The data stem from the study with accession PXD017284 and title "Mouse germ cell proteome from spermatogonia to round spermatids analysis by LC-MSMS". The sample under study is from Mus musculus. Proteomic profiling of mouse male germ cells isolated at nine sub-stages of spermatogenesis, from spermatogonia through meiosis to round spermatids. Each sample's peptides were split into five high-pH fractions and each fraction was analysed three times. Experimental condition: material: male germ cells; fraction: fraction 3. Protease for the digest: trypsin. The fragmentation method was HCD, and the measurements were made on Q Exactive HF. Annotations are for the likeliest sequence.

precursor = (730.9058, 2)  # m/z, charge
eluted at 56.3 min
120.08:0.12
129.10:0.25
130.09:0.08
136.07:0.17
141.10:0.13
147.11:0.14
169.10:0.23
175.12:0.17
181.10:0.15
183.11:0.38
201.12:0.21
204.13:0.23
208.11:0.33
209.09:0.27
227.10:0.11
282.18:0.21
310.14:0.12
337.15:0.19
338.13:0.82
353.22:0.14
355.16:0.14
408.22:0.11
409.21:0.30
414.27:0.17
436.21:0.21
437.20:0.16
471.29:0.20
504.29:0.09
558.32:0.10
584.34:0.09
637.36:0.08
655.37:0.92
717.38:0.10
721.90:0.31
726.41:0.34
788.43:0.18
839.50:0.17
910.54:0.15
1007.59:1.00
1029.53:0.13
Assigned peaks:
m/z 147.11: y1 +K
m/z 204.13: y2 +G
m/z 414.27: y4 +PL
m/z 471.29: y5 +G
m/z 558.32: y6 +S
m/z 655.37: y7 +P
m/z 726.41: y8 +A
m/z 839.50: y9 +L
m/z 910.54: y10 +A
m/z 1007.59: y11 +P
m/z 504.29: y11 2+
m/z 355.16: b3 +QPE
m/z 129.10: y1-H2O
m/z 130.09: y1-NH3
m/z 637.36: y7-H2O
m/z 208.11: b2-H2O
m/z 209.09: b2-NH3
m/z 337.15: b3-H2O
m/z 338.13: b3-NH3
m/z 436.21: b4-H2O
m/z 437.20: b4-NH3
m/z 717.38: b7-H2O
m/z 788.43: b8-H2O
m/z 1029.53: b11-H2O
m/z 721.90: p-H2O 2+
m/z 141.10: internal-PA-CO
m/z 169.10: internal-PA
m/z 227.10: internal-PE
m/z 282.18: internal-PAL
m/z 353.22: internal-PALA
ID: QPEVPALAPSGPLGK (confidence 0.99)
Elemental formula: C66H109N17O20; Monoisotopic mass: 1459.8035 Da; Explained intensity: 81%; Bond coverage: 11 of 14; Protein match: Putative monooxygenase p33MONOX (P33monox, Q9DBN4); Protein positions: 5-19